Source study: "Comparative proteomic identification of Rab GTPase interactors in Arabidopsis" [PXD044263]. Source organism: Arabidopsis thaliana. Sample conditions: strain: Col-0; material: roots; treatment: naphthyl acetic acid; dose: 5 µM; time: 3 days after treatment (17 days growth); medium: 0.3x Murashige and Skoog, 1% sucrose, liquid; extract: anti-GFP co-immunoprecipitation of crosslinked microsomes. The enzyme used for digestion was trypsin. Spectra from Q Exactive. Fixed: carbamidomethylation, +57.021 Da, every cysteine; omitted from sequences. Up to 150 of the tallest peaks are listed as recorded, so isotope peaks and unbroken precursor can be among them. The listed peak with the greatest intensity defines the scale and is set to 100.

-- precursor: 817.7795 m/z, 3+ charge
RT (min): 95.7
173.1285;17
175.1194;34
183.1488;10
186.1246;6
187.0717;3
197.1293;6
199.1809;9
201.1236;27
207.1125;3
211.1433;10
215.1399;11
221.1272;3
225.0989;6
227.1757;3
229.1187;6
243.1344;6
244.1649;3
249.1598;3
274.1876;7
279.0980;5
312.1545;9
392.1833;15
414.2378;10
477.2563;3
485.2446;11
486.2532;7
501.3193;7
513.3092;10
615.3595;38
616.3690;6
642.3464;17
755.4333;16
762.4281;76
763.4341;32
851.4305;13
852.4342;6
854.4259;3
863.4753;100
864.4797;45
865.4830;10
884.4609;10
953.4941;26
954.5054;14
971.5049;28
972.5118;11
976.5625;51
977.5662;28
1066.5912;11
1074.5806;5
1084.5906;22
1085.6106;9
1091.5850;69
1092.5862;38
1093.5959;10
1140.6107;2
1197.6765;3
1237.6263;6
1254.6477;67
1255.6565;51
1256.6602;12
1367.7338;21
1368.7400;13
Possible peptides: {"VGKEVELESILYDLTFNNIVR": "99%"}
Theoretical neutral mass: 2450.3057 Da
Mass error: +4.5 ppm
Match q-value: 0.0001
Stretches of unproven order: V1-E4, E8-S9, N18-I19
Assigned peaks:
int(SI-CO) 173.13
y1 175.12
int(GK) 186.12
int(LT-H2O) 197.13
int(IL-CO) 199.18
int(SI) 201.12
int(LT) 215.14
int(IL) 227.18
int(EV) 229.12
int(EL) 243.13
y2 274.19
int(YD) 279.10
int(LYD) 392.18
b4 414.24
b9-H2O^2+ 477.26
int(KEVE) 486.25
y4 501.32
b5 513.31
y5 615.36
b6 642.35
b7 755.43
y6 762.43
y6 13C 763.43
y7 863.48
y7 13C 864.48
y7 13C2 865.48
b9-H2O 953.49
b9-H2O 13C 954.51
b9 971.50
b9 13C 972.51
y8 976.56
y8 13C 977.57
b10-H2O 1066.59
b10 1084.59
y9 1091.59
y9 13C 1092.59
y9 13C2 1093.60
b11 1197.68
y10-NH3 1237.63
y10 1254.65
y10 13C 1255.66
y10 13C2 1256.66
y11 1367.73
y11 13C 1368.74